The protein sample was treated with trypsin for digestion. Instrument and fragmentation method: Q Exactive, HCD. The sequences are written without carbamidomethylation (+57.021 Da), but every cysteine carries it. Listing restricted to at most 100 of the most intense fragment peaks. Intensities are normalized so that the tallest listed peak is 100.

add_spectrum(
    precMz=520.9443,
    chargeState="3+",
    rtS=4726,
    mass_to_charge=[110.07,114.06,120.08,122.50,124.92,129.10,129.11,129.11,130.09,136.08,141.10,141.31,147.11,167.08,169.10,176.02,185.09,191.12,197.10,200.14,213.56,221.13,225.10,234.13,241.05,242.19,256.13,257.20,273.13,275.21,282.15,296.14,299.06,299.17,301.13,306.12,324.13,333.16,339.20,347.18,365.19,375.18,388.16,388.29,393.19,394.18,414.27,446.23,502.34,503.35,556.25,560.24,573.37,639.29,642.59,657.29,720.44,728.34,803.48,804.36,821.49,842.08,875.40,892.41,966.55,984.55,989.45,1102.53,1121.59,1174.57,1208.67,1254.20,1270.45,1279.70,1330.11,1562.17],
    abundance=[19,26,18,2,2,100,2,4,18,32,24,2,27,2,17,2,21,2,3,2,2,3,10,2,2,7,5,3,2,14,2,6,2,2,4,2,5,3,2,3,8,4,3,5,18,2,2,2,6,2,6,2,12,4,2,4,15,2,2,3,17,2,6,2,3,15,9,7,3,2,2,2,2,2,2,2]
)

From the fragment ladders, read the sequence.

Charge 3+ and m/z 520.9443 put the neutral mass of the precursor at 1559.811 Da.

Stepping through the y ions from the C-terminus, beginning from water plus a proton (19.018):
y1 147.11: +128.09 = K
y2 275.21: +128.10 = K
y3 388.29: +113.08 = L/I
y4 502.34: +114.05 = N
y5 573.37: +71.03 = A
y6 720.44: +147.07 = F
y7 821.49: +101.05 = T
y8 984.55: +163.06 = Y
From the final y ion to the full peptide (MH+): 576.27 = an open gap

b-ion series, N-terminus onward, starting at 1.007 (a proton):
b1 114.06: +113.05 = A with the terminal +42.01
b2 185.09: +71.03 = A
b3 282.15: +97.06 = P

From b 282.15, y 984.55 and the neutral mass: 295.13 = an open gap

Reading, N- to C-terminus: [Acetyl]-AAP(295.13 Da)YTFANLKK (unresolved stretches are given as masses). Leu and Ile weigh the same, so both are written L.

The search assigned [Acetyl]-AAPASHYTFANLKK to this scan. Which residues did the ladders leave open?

295.13: ASH, 295.128 by calculation
Total: 1559.810 Da calculated, 1559.811 Da from the precursor.

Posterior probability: 0.99
Matched peaks: 129.10 y1-H2O+, 136.08 immonium Y, 147.11 y1+, 114.06 b1+, 141.10 internal AP-CO, 185.09 b2+, 110.07 immonium H, 393.19 internal PASH, 120.08 immonium F, 130.09 y1-NH3+, 821.49 y7+, 169.10 internal AP, 984.55 y8+, 720.44 y6+, 275.21 y2+, 573.37 y5+, 225.10 internal SH, 242.19 internal LK, 502.34 y4+, 556.25 internal PASHY, 296.14 internal ASH, 388.29 y3+, 256.13 internal PAS, 301.13 internal HY, 197.10 internal SH-CO, 257.20 y2-H2O+, 333.16 internal FAN, 388.16 internal SHY, 966.55 y8-H2O+, 167.08 b2-H2O+, 803.48 y7-H2O+, 282.15 b3+, 273.13 internal HY-CO